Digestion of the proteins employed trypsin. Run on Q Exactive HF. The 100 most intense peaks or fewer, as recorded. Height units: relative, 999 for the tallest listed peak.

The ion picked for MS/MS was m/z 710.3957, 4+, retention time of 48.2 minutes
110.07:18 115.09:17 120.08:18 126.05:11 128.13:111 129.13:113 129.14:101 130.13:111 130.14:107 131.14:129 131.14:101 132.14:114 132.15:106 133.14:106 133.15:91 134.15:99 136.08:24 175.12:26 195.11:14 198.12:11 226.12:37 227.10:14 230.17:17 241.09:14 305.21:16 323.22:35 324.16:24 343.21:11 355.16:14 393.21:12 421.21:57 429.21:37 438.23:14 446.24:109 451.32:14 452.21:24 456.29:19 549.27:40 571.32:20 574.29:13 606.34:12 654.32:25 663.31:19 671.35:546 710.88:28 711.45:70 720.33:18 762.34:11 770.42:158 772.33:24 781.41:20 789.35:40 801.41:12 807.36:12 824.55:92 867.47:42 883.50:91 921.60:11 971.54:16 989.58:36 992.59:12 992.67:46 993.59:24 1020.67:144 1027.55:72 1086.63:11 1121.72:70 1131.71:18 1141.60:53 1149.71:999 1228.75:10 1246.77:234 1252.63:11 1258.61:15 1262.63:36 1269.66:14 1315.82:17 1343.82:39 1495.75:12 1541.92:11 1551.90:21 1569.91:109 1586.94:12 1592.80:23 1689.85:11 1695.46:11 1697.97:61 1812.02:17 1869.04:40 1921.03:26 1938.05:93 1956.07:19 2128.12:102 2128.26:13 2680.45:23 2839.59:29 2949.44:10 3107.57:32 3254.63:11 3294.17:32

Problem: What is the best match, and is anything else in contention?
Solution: [TMTpro]-SK[TMTpro]PVEPPPEQNGSIVPQPSSR (prob. 0.99)

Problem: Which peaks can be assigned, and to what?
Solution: y1 175.12, y4 446.24, y5 574.29, y6 671.35, y7 770.42, y8 883.50, y10 1027.55, y11 1141.60, y12 1269.66, y14 1495.75, y15 1592.80, y16 1689.85, b2 824.55, b3 921.60, b4 1020.67, b5 1149.71, b6 1246.77, b7 1343.82, b9 1569.91, b10 1697.97, b11 1812.02, b12 1869.04, b13 1956.07, y4-NH3 429.21, y6-NH3 654.32, y12-NH3 1252.63, b5-H2O 1131.71, b6-H2O 1228.75, b9-H2O 1551.90, b13-H2O 1938.05, a4 992.67, a5 1121.72, a7 1315.82, a9 1541.92, int PP 195.11, int PQ-CO 198.12, int PQ 226.12, int EP 227.10, int EPP 324.16, int PEQ 355.16, int EPPP 421.21, int PPEQ 452.21, int PPPEQ 549.27, int PPPEQN 663.31, cleaved tag 305.21, reporter ion 128.13, reporter ion 129.13, reporter ion 129.14, reporter ion 130.13, reporter ion 130.14, reporter ion 131.14, reporter ion 131.14, reporter ion 132.14, reporter ion 132.15, reporter ion 133.14, reporter ion 133.15, reporter ion 134.15

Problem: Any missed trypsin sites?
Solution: None present.

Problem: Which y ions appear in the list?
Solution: y1, y4, y5, y6, y7, y8, y10, y11, y12, y14, y15 and y16.